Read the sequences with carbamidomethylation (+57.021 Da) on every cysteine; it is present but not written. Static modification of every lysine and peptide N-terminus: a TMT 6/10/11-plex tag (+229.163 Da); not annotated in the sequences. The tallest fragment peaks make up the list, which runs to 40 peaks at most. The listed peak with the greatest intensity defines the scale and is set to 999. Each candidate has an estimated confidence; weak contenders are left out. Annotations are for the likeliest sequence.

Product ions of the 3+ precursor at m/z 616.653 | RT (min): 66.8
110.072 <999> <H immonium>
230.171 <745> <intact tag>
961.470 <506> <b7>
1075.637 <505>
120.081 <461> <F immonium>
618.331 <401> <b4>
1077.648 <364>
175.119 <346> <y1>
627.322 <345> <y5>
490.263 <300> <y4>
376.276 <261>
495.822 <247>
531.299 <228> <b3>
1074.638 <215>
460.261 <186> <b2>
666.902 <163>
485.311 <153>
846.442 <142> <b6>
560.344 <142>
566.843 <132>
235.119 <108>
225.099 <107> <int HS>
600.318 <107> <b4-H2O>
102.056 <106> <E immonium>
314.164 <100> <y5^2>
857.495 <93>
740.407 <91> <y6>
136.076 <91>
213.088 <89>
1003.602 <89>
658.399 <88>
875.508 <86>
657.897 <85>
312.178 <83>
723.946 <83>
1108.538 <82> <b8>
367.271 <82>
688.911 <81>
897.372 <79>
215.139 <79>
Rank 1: TEASIDDFIHSVER [confident]
Modified residues: only the fixed ones
Chemical formula: C77[13C]4H127N20[15N]O28
Cleavages seen: 9 of 13
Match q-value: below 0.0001
Source protein: ABC-type organic anion transporter ABCA8B (Abca8b, Q8K440)
Protein positions: 919-932
Order taken from the database: T1-E2, I5-D6, S11-E13

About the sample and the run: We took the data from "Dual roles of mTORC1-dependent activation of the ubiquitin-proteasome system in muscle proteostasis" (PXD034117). This sample is of Mus musculus origin. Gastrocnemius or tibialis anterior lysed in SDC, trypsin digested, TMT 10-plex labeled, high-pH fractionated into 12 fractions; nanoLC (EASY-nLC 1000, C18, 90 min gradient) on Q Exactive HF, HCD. The peptides result from digestion with trypsin. Instrument: Q Exactive HF.